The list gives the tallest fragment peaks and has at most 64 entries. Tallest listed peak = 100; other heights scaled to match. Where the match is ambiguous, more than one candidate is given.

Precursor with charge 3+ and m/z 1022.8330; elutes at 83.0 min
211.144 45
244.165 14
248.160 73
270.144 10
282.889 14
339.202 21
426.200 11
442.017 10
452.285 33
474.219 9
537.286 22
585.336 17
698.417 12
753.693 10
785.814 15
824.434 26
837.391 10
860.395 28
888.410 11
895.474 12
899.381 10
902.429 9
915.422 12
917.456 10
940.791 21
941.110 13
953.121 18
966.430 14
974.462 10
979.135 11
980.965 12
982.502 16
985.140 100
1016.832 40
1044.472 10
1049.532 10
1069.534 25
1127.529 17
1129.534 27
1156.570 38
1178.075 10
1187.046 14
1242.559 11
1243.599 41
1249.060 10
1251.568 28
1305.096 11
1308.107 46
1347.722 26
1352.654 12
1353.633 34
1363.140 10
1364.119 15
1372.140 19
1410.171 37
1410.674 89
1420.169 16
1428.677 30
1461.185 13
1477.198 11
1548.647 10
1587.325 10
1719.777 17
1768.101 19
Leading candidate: LPLQLEDAVRPDGEGEEEGRATVNQDTK, fairly confident
Modifications: none | Precursor mass error: -4.2 ppm | Explained intensity: 57% | Bonds covered: 12 of 27 | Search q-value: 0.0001 | From protein: Aspartate--tRNA ligase, cytoplasmic (DARS1, A0A671XKG4) | Organism: Sparus aurata | Precursor neutral mass: 3065.477 Da
Ions assigned: 211.144 = b(2)+, 248.160 = y(2)+, 339.202 = int(PLQ), 452.285 = b(4)+, 474.219 = y(4)-NH3+, 860.395 = y(16)++, 966.430 = y(18)++, 980.965 = b(18)-NH3++, 985.140 = y(27)+++, 1016.832 = parent-H2O+++, 1044.472 = y(19)++, 1129.534 = y(21)++, 1187.046 = y(22)++, 1242.559 = y(23)-H2O++, 1251.568 = y(23)++, 1308.107 = y(24)++, 1347.722 = b(12)+, 1352.654 = b(25)++, 1363.140 = y(25)-H2O++, 1372.140 = y(25)++, 1410.171 = b(26)++, 1410.674 = b(26)++ isotope, 1420.169 = y(26)-NH3++, 1428.677 = y(26)++, 1477.198 = y(27)++, 1719.777 = y(16)+

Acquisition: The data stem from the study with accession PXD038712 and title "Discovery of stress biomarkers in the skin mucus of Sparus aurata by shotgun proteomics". This one is from Sparus aurata. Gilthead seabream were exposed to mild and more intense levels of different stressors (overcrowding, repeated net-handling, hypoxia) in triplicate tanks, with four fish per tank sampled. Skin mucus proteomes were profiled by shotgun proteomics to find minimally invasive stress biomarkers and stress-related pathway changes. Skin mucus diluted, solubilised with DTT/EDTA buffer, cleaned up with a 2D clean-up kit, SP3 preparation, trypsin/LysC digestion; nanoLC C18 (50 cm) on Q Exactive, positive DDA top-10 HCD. The sample: material: skin mucus; treatment: hypoxia. Proteins were subjected to digestion with trypsin. MS/MS acquired on Q Exactive.